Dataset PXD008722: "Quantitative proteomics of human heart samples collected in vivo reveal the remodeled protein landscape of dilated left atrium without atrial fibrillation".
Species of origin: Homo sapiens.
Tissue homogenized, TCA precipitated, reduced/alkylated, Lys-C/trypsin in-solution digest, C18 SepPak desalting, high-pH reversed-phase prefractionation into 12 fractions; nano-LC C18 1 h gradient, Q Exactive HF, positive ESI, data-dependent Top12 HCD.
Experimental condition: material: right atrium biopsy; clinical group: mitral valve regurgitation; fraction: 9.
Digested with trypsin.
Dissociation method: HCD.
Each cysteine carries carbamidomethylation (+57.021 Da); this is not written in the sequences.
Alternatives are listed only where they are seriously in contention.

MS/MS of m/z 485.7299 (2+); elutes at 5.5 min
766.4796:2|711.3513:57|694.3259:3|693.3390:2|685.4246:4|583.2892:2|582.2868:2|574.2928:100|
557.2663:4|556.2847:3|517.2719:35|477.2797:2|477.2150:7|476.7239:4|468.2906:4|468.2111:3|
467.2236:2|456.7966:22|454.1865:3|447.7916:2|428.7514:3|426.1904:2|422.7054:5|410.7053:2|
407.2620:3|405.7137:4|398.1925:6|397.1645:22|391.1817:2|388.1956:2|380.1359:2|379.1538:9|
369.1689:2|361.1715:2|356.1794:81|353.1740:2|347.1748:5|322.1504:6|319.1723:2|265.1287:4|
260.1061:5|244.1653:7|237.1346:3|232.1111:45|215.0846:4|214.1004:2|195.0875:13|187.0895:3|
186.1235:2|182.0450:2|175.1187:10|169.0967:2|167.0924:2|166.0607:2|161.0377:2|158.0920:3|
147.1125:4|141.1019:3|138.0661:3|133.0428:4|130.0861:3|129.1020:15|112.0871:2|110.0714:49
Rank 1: CVHGPTGSR
ID confidence: 99%
Modified residues: only the fixed ones
Molecular formula: C38H63N15O13S
Precursor mass error: +0.2 ppm
Share of listed intensity explained: 78%
Protein match: Isoform 2 of Latent-transforming growth factor beta-binding protein 4 (LTBP4, Q8N2S1-2)
Protein positions: 45-53
Organism: Homo sapiens
Observed mass: 969.445 Da
Residues whose order the peaks leave open: P5-T6, G7-S8
Ion assignments:
110.0714,imm H
112.0871,imm R-NH3
133.0428,a(1)
158.0920,y(1)-NH3
167.0924,internal HG-CO
175.1187,y(1)
195.0875,internal HG
232.1111,a(2)
237.1346,internal VH
260.1061,b(2)
319.1723,y(3)
347.1748,y(7)-H2O++
356.1794,y(7)++
369.1689,a(3)
379.1538,b(3)-H2O
397.1645,b(3)
405.7137,y(8)++
426.1904,a(4)
454.1865,b(4)
476.7239,prec-H2O++
477.2150,prec-NH3++
517.2719,y(5)
556.2847,y(6)-H2O
557.2663,y(6)-NH3
574.2928,y(6)
693.3390,y(7)-H2O
694.3259,y(7)-NH3
711.3513,y(7)